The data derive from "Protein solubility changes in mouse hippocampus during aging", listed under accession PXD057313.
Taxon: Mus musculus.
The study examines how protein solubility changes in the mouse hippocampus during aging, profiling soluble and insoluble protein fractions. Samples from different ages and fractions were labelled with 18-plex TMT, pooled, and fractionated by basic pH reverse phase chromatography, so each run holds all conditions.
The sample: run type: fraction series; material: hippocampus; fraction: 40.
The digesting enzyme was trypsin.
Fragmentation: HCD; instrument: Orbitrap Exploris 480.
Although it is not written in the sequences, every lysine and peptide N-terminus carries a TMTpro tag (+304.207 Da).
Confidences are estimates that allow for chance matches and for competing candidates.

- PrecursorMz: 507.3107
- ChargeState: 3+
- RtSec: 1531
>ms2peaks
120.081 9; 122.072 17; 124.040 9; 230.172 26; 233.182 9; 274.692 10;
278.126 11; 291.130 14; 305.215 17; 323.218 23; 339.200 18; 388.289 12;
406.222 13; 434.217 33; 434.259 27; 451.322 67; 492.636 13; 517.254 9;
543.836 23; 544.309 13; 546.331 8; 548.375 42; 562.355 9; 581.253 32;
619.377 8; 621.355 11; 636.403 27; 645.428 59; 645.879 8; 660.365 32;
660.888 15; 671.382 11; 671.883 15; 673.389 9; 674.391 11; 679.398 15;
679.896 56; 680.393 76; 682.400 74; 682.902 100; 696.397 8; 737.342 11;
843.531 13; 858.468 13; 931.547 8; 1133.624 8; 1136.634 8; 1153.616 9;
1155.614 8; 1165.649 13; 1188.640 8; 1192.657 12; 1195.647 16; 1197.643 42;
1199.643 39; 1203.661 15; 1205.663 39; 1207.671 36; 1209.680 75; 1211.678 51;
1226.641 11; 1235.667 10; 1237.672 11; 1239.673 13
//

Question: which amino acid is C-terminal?
Lysine, written K.

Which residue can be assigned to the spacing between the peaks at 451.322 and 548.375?
The residue matching the gap of 97.053 is proline (P), residue mass 97.053.

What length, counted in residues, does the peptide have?
A total of 8 residues.

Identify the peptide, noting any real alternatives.
ESRPTPPK
Match probability: 99%
Competing matches: n/a

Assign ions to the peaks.
451.322	y_1
548.375	y_2
274.692	y_2^2+
645.428	y_3
323.218	y_3^2+
843.531	y_5
543.836	y_7^2+
434.259	b_1
339.200	b_3^2+
660.365	b_3-NH3
858.468	b_5-NH3
305.215	intact tag

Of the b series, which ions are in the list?
b1 and b3.

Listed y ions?
y1, y2, y3, y5 and y7.

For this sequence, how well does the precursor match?
+5.7 ppm, based on a calculated m/z of 507.3078.